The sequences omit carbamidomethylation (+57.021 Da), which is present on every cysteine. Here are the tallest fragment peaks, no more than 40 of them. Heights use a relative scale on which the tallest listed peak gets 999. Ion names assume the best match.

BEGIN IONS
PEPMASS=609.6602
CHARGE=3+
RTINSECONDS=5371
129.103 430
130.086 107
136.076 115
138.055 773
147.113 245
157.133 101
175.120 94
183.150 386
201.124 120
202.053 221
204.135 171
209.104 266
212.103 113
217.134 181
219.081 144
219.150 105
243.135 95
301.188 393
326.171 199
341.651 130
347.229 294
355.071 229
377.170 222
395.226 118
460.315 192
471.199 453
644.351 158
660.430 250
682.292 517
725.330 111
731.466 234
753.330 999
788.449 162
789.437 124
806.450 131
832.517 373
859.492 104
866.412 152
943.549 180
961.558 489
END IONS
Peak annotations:
* 147.11 = y1
* 347.23 = y3
* 460.32 = y4
* 660.43 = y6
* 731.47 = y7
* 832.52 = y8
* 961.56 = y9
* 209.10 = b2
* 471.20 = b4
* 682.29 = b6
* 341.65 = b6++
* 753.33 = b7
* 377.17 = b7++
* 866.41 = b8
* 129.10 = y1-H2O
* 130.09 = y1-NH3
* 943.55 = y9-H2O
* 201.12 = int(SL)
* 212.10 = int(PN)
* 243.14 = int(IE)
Suggested sequence: AHFDPNAIETASLLSIK
Estimated confidence: 99%
Modifications: none | Molecular formula: C82H131N21O26 | Calculated monoisotopic mass: 1825.9574 Da | Precursor error: +0.7 ppm | Cleavages seen: 11 of 16 | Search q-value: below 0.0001 | Protein match: Biotin synthase 1 (bioB1, A1B1Z0) | Position in protein: 32-48 | Species: Paracoccus denitrificans | Neutral mass: 1825.959 Da | Residues whose order the peaks leave open: A1-H2, F3-D4, P5-N6, S12-L13, S15-I16

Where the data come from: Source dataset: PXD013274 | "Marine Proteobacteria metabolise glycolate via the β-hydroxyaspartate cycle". The analysed material came from Paracoccus denitrificans PD1222. Sample details: strain: PD1222; material: cells; time: mid-exponential phase; extract: SDS lysate, tryptic peptides (SP3). For digestion, trypsin was used. Data acquired on Q Exactive.